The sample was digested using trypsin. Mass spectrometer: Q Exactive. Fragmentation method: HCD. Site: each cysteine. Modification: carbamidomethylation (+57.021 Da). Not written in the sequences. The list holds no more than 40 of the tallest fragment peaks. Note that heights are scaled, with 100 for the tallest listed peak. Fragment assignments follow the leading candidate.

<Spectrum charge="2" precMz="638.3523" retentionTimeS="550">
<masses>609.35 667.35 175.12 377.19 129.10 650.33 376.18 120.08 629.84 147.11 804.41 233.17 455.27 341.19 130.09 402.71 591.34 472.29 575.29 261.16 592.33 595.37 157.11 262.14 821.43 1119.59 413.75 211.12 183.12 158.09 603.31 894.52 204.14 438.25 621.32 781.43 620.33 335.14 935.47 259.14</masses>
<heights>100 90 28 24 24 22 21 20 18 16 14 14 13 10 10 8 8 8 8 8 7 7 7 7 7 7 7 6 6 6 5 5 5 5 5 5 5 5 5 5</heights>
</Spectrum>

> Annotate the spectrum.
* 175.12 = y1 +R
* 472.29 = y4 +PVT
* 609.35 = y5 +H
* 821.43 = y7 +PD
* 935.47 = y8 +N
* 1119.59 = y10 +AL
* 667.35 = b6
* 804.41 = b7 +H
* 402.71 = b7++
* 157.11 = y1-H2O
* 158.09 = y1-NH3
* 259.14 = y2-NH3
* 591.34 = y5-H2O
* 211.12 = b2-NH3
* 438.25 = b4-NH3
* 650.33 = b6-NH3
* 629.84 = prec-NH3++

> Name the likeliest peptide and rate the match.
RALNPDHPVTR
How sure: very strong, 99%

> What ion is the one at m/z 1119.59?
m/z 1119.59 is labelled y10, which refers to the last 10 residues (ALNPDHPVTR), charge 1+.

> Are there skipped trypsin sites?
After R1; 1 in total.

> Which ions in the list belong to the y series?
y1, y4, y5, y7, y8 and y10.